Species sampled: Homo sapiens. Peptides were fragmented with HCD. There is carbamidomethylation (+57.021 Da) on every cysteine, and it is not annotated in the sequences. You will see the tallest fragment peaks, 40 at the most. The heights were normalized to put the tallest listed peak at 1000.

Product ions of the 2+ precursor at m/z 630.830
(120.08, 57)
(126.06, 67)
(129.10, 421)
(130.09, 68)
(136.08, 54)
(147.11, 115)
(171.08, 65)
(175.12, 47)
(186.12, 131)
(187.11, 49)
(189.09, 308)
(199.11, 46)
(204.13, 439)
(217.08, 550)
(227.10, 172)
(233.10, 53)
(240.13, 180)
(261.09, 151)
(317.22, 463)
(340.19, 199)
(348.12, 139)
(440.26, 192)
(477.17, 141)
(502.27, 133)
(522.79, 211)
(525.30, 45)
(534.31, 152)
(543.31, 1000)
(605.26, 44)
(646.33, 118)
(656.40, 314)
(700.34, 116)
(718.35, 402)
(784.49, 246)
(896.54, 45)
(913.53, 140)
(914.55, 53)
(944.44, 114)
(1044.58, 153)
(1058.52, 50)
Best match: SEMEKIPEIGK [0.99]
Elemental formula: C54H93N13O19S; Calculated monoisotopic mass: 1259.6431 Da; Share of listed intensity explained: 85%; Species: Homo sapiens; Neutral mass: 1259.645 Da; Order not shown by the fragments: S1-E2, P7-E8
Assignments: 129.10 -> y1-H2O+, 130.09 -> y1-NH3+, 147.11 -> y1+, 186.12 -> y2-H2O+, 187.11 -> y2-NH3+, 189.09 -> a2+, 199.11 -> int PE-CO, 204.13 -> y2+, 217.08 -> b2+, 227.10 -> int PE, 233.10 -> int EM-CO, 261.09 -> int EM, 317.22 -> y3+, 340.19 -> int IPE, 348.12 -> b3+, 477.17 -> b4+, 502.27 -> int MEKI, 522.79 -> y9++, 525.30 -> y5-H2O+, 543.31 -> y5+, 605.26 -> b5+, 656.40 -> y6+, 700.34 -> b6-H2O+, 718.35 -> b6+, 784.49 -> y7+, 913.53 -> y8+, 944.44 -> b8+, 1044.58 -> y9+